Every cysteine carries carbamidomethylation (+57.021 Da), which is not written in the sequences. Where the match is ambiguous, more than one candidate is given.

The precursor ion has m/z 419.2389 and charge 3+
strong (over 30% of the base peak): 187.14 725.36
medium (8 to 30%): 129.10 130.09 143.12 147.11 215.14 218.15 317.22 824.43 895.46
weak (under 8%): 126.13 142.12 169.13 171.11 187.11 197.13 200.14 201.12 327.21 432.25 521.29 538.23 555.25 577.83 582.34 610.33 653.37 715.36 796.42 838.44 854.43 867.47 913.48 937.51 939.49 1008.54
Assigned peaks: 147.11 = y1 +K, 218.15 = y2 +A, 317.22 = y3 +V, 432.25 = y4 +D, 715.36 = y7 +GPE, 521.29 = y10++ +GIR, 577.83 = y11++ +L, 215.14 = b2 +TL, 939.49 = b9, 129.10 = y1-H2O, 130.09 = y1-NH3, 200.14 = y2-H2O, 201.12 = y2-NH3, 854.43 = y8-NH3, 197.13 = b2-H2O, 187.14 = a2, 143.12 = internal LG-CO, 171.11 = internal LG, 327.21 = internal GIR
Best candidate: TLGIRGPEDVAK
Probability correct: 99%
Modified residues: none; Chemical formula: C54H94N16O18; Precursor error: +1.3 ppm; Matched intensity: 67%; Bonds covered: 7 of 11

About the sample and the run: Sample source (organism): Homo sapiens. Conditions of this sample: strain: HEK293T; material: cells; method: Q Exactive, data-dependent MS/MS. Protein digestion was performed with trypsin. Ions fragmented via HCD.